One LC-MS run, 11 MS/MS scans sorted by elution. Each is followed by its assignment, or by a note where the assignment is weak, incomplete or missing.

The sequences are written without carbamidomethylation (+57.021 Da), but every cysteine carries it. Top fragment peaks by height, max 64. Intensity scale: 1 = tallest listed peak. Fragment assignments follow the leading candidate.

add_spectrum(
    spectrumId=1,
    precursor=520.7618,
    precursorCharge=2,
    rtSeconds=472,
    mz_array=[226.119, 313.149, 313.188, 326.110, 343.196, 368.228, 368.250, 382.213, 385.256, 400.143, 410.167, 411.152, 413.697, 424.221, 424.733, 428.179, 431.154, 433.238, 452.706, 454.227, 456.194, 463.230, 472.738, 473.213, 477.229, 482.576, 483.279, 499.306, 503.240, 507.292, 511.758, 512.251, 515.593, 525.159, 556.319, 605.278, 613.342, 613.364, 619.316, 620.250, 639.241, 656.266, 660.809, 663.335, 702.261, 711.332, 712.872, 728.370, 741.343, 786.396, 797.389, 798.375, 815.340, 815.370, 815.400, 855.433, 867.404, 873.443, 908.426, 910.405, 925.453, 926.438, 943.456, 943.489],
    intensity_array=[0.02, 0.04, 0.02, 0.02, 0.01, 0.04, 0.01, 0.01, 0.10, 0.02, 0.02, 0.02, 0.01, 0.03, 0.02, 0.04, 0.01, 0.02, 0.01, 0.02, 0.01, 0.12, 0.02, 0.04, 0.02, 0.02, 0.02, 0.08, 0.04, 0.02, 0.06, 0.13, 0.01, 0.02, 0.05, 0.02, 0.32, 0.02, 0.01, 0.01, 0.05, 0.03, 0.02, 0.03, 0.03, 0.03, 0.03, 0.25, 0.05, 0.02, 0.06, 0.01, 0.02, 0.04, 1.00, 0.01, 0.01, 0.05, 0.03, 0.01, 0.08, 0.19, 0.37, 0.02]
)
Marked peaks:
226.119	b2+
313.149	b3+
368.228	y3-NH3+
385.256	y3+
410.167	b4-H2O+
411.152	b4-NH3+
428.179	b4+
463.230	y9-H2O++
499.306	y4+
511.758	p-H2O++
512.251	p-NH3++
556.319	y5+
613.342	y6+
639.241	b7-NH3+
656.266	b7+
728.370	y7+
797.389	y8-H2O+
798.375	y8-NH3+
815.400	y8+
925.453	y9-H2O+
926.438	y9-NH3+
943.456	y9+
Leading candidate: PQSDGGNPIR
Posterior probability: 0.99
Other possibilities: none close

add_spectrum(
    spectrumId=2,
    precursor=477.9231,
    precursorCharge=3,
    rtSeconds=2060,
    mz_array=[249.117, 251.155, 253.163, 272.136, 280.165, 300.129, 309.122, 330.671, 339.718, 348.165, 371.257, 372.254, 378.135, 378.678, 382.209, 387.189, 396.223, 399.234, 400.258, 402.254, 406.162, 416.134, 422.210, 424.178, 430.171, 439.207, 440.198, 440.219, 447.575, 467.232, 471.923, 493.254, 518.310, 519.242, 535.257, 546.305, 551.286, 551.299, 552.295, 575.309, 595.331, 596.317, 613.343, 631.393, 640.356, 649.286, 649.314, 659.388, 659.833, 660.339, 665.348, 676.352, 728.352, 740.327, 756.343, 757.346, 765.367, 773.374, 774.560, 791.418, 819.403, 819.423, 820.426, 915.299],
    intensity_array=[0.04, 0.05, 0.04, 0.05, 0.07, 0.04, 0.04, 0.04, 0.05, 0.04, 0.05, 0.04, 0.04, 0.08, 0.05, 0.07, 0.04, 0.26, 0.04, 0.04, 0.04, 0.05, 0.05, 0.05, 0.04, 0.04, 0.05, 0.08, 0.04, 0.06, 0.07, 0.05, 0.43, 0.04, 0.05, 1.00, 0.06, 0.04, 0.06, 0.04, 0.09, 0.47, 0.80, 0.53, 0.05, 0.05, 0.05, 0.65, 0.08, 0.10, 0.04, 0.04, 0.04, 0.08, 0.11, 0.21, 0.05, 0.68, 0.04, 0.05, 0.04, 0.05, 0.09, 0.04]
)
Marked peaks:
253.163	b2-NH3+
272.136	y2-NH3+
378.678	y6-NH3++
382.209	b3-NH3+
387.189	y6++
399.234	b3+
471.923	p-H2O+++
518.310	a4+
546.305	b4+
595.331	y5-H2O+
596.317	y5-NH3+
613.343	y5+
631.393	a5+
659.388	b5+
659.833	y10++
660.339	y10++ M+1
756.343	y6-NH3+
773.374	y6+
819.423	b6+
Leading candidate: IREFICQT(-h2o)INR
Posterior probability: 0.85
Other possibilities: another sequence or form - 0.15

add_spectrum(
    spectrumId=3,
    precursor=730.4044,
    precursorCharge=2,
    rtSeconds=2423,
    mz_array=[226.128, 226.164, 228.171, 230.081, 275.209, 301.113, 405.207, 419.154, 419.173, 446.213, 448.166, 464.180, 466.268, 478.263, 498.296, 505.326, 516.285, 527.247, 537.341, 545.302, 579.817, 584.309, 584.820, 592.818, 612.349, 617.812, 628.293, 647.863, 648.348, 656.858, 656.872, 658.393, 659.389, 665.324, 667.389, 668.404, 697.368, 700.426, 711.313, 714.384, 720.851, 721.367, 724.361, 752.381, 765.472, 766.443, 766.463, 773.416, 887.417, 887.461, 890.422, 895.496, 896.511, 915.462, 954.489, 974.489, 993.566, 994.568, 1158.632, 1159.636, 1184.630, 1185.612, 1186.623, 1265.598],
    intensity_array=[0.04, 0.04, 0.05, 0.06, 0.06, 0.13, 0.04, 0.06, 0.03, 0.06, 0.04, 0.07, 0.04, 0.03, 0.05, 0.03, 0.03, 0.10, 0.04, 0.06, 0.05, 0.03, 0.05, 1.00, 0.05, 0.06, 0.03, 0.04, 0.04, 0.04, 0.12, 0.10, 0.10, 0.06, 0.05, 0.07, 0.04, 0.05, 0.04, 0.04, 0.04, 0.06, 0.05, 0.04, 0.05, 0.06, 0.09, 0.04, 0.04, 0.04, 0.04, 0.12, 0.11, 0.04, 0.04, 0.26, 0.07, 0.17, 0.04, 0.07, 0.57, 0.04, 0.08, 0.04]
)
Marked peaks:
527.247	PLSNN(deam) internal
545.302	y4+
584.309	y10-NH3++
592.818	y10++
647.863	y11-H2O++
648.348	y11-NH3++
656.872	y11++
658.393	y5+
773.416	y6+
887.461	y7+
974.489	y8+
1184.630	y10+
Leading candidate: FKPLSNN(deam)IIEQR
Posterior probability: 0.95
Other possibilities: none close

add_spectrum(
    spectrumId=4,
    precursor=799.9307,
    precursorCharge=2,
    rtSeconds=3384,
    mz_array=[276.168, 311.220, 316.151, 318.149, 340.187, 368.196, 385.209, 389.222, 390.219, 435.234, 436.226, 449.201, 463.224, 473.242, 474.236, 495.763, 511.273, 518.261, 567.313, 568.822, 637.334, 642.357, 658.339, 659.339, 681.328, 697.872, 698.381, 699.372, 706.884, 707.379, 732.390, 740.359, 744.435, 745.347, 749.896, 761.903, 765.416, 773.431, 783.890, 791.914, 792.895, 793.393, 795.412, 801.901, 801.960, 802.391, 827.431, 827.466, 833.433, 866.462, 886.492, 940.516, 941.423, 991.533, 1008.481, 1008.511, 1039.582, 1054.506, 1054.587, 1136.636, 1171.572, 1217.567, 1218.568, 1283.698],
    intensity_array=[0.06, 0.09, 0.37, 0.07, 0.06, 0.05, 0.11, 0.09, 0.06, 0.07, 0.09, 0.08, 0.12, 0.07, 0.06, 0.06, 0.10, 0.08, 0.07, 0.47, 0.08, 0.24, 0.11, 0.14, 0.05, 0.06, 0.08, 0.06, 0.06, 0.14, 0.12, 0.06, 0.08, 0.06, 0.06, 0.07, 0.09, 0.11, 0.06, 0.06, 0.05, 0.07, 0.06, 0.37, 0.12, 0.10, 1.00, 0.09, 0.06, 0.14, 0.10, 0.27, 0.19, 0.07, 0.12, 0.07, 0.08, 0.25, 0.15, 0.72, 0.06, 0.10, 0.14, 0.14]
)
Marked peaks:
316.151	b3+
389.222	PYK internal
463.224	b4+
473.242	VEFP internal
518.261	PYKD(me) internal
567.313	y4+
568.822	y9++
642.357	y10++
659.339	b6+
681.328	PYKD(me)Y internal
697.872	y11-H2O++
706.884	y11++
827.431	y6+
940.516	y7+
1039.582	y8+
1136.636	y9+
1283.698	y10+
Leading candidate: SVEFPVIPYKD(me)YK
Posterior probability: 0.70
Other possibilities: SVEFPVIPYK(me)DYK - 0.15
The site of the modification is ambiguous.

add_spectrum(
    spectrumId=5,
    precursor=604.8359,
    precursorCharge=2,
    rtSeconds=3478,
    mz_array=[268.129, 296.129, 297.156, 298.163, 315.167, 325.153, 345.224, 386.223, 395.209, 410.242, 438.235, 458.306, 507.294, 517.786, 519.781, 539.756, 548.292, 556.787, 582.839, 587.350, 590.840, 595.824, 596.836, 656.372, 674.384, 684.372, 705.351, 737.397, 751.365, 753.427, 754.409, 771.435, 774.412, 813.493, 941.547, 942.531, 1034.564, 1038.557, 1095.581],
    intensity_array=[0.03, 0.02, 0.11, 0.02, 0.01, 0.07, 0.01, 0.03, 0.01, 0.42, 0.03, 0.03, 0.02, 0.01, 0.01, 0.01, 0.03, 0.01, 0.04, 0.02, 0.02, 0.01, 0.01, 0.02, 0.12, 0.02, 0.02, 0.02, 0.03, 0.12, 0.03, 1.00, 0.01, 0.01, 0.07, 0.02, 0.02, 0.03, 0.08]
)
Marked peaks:
268.129	b3+
297.156	a4+
325.153	b4+
345.224	y3+
386.223	y7++
410.242	a5+
438.235	b5+
458.306	y4+
519.781	y10++
548.292	y11++
587.350	y5+
595.824	p-H2O++
656.372	y6-H2O+
674.384	y6+
751.365	b8+
753.427	y7-H2O+
754.409	y7-NH3+
771.435	y7+
941.547	y9+
1034.564	b11+
1038.557	y10+
1095.581	y11+
Leading candidate: IGD(-h2o)GLPSELGIR
Posterior probability: 0.90
Other possibilities: none close

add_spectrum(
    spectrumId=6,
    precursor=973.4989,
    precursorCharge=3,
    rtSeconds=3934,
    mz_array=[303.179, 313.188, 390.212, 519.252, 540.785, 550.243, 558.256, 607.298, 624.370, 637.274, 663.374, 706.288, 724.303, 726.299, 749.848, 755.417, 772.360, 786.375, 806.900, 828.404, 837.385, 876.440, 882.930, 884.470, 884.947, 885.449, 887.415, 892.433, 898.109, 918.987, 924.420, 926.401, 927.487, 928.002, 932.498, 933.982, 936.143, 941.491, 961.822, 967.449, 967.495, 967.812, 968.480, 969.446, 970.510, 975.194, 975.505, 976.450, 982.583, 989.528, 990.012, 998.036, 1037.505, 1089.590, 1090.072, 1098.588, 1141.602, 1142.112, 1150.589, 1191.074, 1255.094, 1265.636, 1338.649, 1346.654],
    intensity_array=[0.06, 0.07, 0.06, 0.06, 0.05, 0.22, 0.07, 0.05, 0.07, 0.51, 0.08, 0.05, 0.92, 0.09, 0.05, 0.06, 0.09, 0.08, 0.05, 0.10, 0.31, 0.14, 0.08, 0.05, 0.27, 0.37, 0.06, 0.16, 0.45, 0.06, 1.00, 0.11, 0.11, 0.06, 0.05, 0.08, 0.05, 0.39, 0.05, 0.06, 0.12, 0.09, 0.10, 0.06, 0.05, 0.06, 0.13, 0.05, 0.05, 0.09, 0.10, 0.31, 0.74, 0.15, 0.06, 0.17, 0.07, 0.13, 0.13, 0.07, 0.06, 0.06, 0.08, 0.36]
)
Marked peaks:
303.179	y2+
390.212	y3+
519.252	y9++
550.243	y4+
637.274	y5+
706.288	y6-H2O+
724.303	y6+
837.385	y7+
924.420	y8+
932.498	b17-NH3++
967.495	p-NH3+++
1037.505	y9+
1150.589	y10+
1265.636	y11+
Leading candidate: LIPAKPLTMNTQETNN(deam)ILSLSSCSQR selected as M+1
Posterior probability: 0.45
Other possibilities: LIPAKPLTMN(deam)TQETNNILSLSSCSQR selected as M+1 - 0.20; LIPAKPLTMNTQETN(deam)NILSLSSCSQR selected as M+1 - 0.15; LIPAKPLTMNTQ(deam)ETNNILSLSSCSQR selected as M+1 - 0.05; another sequence or form - 0.15

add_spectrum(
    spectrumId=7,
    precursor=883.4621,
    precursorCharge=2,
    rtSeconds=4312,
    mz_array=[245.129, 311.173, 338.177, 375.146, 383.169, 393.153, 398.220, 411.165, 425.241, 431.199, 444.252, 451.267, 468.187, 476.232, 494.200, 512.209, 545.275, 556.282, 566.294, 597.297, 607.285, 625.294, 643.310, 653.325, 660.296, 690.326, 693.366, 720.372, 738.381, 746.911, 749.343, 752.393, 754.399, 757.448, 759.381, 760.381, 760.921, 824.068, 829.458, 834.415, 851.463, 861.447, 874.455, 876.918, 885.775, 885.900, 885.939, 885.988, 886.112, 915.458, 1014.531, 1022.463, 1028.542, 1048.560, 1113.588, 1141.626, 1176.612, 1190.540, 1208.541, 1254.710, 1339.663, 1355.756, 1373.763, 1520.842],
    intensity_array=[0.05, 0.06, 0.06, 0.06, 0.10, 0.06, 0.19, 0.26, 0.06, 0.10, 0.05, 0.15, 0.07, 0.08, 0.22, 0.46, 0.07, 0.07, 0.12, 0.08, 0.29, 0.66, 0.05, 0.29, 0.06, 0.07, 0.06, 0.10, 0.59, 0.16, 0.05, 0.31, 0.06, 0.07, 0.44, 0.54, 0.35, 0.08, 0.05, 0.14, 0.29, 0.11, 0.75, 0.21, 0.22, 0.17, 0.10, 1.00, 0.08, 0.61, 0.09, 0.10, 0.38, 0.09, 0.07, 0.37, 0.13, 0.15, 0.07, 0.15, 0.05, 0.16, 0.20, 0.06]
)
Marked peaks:
451.267	y3+
566.294	y4+
653.325	y5+
752.393	y6+
915.458	y7+
1028.542	y8+
1141.626	y9+
Leading candidate: QGDHSVLLYVSDIYR selected as M+1
Posterior probability: 0.90
Other possibilities: none close

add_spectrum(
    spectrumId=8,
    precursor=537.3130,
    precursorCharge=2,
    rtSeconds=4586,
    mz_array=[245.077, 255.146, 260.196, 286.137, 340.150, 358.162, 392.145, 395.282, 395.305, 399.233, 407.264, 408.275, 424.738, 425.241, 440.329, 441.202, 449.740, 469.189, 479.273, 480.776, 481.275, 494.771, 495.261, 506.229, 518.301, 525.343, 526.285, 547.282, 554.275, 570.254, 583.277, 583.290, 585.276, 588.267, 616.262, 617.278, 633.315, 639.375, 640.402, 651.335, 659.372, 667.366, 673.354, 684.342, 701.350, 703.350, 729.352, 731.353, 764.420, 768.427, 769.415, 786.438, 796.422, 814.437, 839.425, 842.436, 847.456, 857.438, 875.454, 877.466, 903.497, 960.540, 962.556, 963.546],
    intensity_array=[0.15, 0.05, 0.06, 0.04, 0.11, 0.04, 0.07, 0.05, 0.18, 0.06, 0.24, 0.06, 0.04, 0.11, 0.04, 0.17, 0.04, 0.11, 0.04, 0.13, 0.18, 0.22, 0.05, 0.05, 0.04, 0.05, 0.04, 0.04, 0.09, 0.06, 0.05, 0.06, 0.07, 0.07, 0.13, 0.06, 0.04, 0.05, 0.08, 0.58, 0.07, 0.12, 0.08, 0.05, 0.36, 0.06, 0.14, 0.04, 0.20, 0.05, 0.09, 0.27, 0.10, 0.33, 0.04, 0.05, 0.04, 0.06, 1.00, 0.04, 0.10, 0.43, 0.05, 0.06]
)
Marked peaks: no ion series assigned
Leading candidate: unidentified

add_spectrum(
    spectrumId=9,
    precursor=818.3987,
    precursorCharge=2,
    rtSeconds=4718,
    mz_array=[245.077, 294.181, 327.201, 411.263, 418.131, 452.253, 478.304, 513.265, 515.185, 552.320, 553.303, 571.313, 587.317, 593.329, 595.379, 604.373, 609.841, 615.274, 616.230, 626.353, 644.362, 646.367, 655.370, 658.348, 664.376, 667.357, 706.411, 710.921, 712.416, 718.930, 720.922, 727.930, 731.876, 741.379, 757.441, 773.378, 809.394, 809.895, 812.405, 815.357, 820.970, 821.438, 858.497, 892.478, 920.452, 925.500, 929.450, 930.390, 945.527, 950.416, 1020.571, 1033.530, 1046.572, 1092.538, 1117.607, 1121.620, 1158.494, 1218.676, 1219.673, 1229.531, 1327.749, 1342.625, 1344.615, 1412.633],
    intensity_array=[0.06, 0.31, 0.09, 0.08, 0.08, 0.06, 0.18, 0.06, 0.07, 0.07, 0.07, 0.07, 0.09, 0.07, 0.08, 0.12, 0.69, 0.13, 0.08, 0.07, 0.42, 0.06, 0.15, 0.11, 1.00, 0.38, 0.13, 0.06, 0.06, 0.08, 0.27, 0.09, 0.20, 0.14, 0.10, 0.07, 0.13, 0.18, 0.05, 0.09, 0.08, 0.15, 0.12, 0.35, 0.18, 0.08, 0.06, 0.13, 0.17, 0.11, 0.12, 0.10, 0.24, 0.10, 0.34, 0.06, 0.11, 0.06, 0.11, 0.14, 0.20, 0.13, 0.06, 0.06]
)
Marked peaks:
294.181	y2+
327.201	PTK internal
418.131	b3+
478.304	y4+
513.265	PTKAD internal
515.185	b4+
593.329	y5+
609.841	y11++
615.274	b11++
616.230	b5+
626.353	PTKADI internal
706.411	y6+
809.394	p-H2O++
809.895	p-NH3++
815.357	b7+
821.438	y7+
892.478	y8+
930.390	b8+
1020.571	y9+
1121.620	y10+
1158.494	b10+
1218.676	y11+
1229.531	b11+
1342.625	b12+
Leading candidate: (fo)-MEEPTKADIDAIFK
Posterior probability: 0.60
Other possibilities: another sequence or form - 0.40

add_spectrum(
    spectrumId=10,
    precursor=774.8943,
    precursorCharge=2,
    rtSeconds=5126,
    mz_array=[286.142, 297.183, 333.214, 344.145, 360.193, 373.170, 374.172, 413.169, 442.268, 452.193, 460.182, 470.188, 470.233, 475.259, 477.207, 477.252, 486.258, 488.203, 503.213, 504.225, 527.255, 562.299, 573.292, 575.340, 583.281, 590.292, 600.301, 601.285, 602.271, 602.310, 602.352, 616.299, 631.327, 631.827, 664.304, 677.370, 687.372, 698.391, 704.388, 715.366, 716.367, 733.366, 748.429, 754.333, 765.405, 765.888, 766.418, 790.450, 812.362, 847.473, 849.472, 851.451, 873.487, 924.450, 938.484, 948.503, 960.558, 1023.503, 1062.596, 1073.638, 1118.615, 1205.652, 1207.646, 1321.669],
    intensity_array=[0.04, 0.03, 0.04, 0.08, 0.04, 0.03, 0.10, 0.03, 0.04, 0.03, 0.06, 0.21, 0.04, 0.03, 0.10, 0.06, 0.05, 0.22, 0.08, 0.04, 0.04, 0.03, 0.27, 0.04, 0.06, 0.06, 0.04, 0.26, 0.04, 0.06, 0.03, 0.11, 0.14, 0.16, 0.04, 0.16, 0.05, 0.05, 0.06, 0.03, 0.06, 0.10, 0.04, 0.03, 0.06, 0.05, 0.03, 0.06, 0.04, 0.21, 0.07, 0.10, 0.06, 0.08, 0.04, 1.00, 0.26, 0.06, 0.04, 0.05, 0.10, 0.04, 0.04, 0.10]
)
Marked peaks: no ion series assigned
Leading candidate: unknown

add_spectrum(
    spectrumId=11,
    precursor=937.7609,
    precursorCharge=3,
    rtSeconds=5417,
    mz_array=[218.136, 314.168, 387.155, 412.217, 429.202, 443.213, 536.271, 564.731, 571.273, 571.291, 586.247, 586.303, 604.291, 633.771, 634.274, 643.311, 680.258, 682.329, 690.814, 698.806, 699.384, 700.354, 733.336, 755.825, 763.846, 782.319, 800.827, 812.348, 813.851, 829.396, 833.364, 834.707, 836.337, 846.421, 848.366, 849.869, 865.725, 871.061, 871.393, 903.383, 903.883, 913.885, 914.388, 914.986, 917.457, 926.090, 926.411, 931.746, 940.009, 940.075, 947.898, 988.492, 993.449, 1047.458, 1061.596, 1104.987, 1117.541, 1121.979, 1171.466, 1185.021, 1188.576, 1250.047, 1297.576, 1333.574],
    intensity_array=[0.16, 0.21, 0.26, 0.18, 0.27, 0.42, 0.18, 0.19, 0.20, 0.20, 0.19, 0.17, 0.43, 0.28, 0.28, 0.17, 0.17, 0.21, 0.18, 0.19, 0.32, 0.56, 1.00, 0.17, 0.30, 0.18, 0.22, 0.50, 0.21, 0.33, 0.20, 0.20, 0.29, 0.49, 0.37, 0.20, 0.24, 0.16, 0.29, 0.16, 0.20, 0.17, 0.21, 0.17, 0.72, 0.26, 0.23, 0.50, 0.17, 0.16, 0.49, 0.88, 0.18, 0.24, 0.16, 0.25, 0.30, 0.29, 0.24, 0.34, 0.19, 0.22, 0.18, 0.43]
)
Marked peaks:
314.168	b3+
443.213	b4+
571.291	b10++
586.247	y10++
604.291	y5+
682.329	b6-H2O+
700.354	b6+
733.336	y6+
829.396	b7+
846.421	y7+
917.457	y8+
926.411	y17-H2O++
931.746	p-H2O+++
947.898	b17++
1047.458	y19-H2O++
1171.466	y10+
1185.021	y21++
1297.576	b23++
Leading candidate: AELEKEELQAALEDAESALEQEEAK, carrying a calcium ion in place of two protons (+37.947 Da) at an undetermined site
Posterior probability: 0.40
Other possibilities: another sequence or form - 0.60

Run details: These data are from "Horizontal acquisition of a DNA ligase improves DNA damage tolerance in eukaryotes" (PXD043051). This sample is of Adineta vaga origin. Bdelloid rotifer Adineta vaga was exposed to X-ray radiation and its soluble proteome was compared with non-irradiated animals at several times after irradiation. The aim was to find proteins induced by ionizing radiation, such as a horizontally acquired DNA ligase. The sample: material: whole animal soluble protein extract. Enzyme used for proteolysis: trypsin. Instrument used: timsTOF Pro.